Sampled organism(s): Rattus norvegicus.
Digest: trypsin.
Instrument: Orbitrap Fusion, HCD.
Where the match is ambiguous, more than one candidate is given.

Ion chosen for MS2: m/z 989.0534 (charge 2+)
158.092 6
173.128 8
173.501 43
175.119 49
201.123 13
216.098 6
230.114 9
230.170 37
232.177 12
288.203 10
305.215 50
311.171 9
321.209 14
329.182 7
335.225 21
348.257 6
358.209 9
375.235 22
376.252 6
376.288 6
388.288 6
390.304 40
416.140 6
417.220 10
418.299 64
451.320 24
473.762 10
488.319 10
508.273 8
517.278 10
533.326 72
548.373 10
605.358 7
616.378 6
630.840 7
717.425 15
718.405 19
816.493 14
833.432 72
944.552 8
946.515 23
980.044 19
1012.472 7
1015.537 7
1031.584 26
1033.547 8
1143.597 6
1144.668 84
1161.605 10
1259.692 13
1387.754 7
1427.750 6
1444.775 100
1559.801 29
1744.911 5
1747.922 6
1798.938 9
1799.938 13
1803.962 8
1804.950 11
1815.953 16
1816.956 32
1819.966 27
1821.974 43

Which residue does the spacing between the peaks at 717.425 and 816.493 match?
The distance between the peaks is 99.068, which fits the residue mass of valine (V), 99.068.

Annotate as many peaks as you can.
175.119 y1 +R, 288.203 y2 +L, 375.235 y3 +S, 488.319 y4 +I, 616.378 y5 +Q, 717.425 y6 +T, 816.493 y7 +V, 944.552 y8 +Q, 1031.584 y9 +S, 1144.668 y10 +I, 1259.692 y11 +D, 1387.754 y12 +Q, 1444.775 y13 +G, 1559.801 y14 +D, 418.299 b1 +[TMTpro]-I, 533.326 b2 +D, 718.405 b4 +GQ, 833.432 b5 +D, 946.515 b6 +I, 1033.547 b7 +S, 1161.605 b8 +Q, 158.092 y1-NH3, 358.209 y3-NH3, 1427.750 y13-NH3, 1015.537 b7-H2O, 1143.597 b8-H2O, 390.304 a1, 980.044 p-H2O++, 173.128 int(IS-CO), 201.123 int(IS), 216.098 int(SQ), 230.114 int(TQ), 311.171 int(ISQ-H2O), 329.182 int(ISQ), 416.140 int(DGQD), 305.215 cleaved tag

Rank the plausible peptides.
- [TMTpro]-IDGQDISQVTQISLR [99%]

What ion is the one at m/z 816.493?
The peak at m/z 816.493 comes from y7, that is, the last 7 residues (VTQISLR), charge 1+.

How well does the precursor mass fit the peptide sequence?
Taking 989.0504 as the calculated m/z, the error equals +3.0 ppm.

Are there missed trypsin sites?
Missed cleavages: none.

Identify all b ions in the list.
b1, b2, b4, b5, b6, b7 and b8.